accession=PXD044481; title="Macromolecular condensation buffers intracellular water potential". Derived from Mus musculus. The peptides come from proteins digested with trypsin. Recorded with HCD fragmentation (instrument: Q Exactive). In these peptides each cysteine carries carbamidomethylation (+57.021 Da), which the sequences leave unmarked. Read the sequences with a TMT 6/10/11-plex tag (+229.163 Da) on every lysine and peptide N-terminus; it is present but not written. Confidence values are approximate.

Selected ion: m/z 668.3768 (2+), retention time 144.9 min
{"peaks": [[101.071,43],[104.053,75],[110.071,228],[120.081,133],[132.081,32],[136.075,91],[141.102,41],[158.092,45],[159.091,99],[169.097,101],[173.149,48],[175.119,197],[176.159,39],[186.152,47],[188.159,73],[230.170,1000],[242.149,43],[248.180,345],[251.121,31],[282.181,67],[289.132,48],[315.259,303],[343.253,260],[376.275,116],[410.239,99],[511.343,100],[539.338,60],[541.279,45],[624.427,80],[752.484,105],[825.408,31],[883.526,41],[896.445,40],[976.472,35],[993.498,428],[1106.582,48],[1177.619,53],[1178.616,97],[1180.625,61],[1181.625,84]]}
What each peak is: whole tag at 230.170, y8 at 993.498, a1 at 315.259, b1 at 343.253, y1 at 175.119, immonium F at 120.081, b5 at 752.484, b3 at 511.343, int. PALQ at 410.239, b4 at 624.427, immonium M at 104.053, int. PAL at 282.181, y2-NH3 at 289.132, int. PALQM at 541.279, y1-NH3 at 158.092, immonium Q at 101.071, b6 at 883.526, y7 at 896.445, y8-NH3 at 976.472, y6 at 825.408
Putative IDs:
* LPALQMFMR (0.99)
Modifications: only the fixed ones
Monoisotopic mass: 1334.7406 Da
Bond coverage: 7 of 8
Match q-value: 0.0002
Protein: 55 kDa erythrocyte membrane protein (Mpp1, P70290)
Location: 156-164
Protein's organism: Mus musculus
Residues whose order the peaks leave open: F7-M8